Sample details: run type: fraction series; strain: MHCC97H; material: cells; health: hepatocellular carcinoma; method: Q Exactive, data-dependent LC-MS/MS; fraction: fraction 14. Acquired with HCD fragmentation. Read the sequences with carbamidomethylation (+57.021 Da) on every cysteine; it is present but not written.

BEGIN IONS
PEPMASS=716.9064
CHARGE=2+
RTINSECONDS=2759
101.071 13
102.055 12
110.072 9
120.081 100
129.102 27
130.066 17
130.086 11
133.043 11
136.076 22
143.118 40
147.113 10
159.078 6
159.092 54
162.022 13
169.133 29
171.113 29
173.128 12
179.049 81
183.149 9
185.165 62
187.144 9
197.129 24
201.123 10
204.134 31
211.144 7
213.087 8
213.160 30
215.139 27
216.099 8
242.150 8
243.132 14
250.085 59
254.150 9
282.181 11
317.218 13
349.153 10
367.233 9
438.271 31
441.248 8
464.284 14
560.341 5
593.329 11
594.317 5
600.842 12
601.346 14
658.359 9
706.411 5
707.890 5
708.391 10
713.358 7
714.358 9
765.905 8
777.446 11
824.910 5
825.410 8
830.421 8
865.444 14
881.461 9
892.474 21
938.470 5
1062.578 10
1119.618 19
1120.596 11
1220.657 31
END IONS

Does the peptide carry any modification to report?
Modifications to report: none.

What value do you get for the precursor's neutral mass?
Taking the proton mass 1.00728 off the m/z and then multiplying by 2 gives 1431.798 Da.

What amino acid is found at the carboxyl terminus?
It is lysine (K).

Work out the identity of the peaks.
147.113 is y1 +K, 204.134 is y2 +G, 317.218 is y3 +I, 464.284 is y4 +F, 593.329 is y5 +E, 706.411 is y6 +L, 777.446 is y7 +A, 892.474 is y8 +D, 1062.578 is y10 +GL, 1119.618 is y11 +G, 1220.657 is y12 +T, 213.160 is b2 +VL, 129.102 is y1-H2O, 130.086 is y1-NH3, 658.359 is y13-H2O 2+, 185.165 is a2, 707.890 is precursor-H2O 2+, 708.391 is precursor-NH3 2+, 216.099 is int. TGG, 102.055 is immonium E, 120.081 is immonium F

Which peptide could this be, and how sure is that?
VLTGGLDALEFIGK (0.99)

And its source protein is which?
Protein NOXP20 (FAM114A1, Q8IWE2), residues 223 to 236.